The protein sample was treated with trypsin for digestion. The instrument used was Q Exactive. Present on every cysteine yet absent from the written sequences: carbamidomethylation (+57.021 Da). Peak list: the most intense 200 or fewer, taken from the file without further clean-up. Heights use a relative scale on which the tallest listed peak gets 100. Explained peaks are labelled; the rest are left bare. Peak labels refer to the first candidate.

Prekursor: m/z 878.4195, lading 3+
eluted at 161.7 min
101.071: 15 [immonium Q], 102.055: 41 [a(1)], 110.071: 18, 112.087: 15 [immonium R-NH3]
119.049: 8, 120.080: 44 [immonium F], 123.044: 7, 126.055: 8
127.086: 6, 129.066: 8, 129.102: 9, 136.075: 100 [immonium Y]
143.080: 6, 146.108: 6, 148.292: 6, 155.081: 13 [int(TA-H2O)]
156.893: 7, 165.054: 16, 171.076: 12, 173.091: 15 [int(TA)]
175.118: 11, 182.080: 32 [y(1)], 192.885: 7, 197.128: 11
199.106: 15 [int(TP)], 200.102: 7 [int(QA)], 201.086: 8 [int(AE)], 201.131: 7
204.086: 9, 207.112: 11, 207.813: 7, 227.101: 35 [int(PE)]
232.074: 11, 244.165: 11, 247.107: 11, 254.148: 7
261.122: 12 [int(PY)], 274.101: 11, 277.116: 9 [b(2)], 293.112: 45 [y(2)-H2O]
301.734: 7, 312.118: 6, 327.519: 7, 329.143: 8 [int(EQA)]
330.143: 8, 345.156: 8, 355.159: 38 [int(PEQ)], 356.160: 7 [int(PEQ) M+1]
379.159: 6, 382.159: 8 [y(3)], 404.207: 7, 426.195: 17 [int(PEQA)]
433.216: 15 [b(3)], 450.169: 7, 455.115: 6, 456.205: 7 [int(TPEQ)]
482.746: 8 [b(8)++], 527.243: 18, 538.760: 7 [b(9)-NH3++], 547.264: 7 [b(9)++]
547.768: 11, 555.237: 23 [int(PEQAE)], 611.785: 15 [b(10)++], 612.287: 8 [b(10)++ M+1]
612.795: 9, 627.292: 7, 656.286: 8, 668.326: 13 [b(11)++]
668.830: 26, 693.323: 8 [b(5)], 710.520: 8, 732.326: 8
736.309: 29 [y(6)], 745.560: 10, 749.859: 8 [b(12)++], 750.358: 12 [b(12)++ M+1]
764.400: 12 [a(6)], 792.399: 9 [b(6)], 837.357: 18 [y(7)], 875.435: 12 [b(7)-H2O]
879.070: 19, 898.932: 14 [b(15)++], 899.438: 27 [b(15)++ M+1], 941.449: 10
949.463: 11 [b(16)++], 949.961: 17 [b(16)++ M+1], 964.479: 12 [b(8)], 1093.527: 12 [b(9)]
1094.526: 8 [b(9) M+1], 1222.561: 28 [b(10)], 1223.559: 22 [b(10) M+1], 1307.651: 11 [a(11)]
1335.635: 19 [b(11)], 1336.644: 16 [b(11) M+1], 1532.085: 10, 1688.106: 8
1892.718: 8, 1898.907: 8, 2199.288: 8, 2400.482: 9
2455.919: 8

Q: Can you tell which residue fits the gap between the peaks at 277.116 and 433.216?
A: The residue mass of arginine (R) is 156.101, which matches the gap of 156.100.

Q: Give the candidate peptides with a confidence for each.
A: EFRPYVTAEELYANLTPEQAEY
Conf.: near certain

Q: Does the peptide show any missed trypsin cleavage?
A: None were missed.

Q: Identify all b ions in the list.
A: b2, b3, b5, b6, b8, b9, b10, b11, b12, b15 and b16.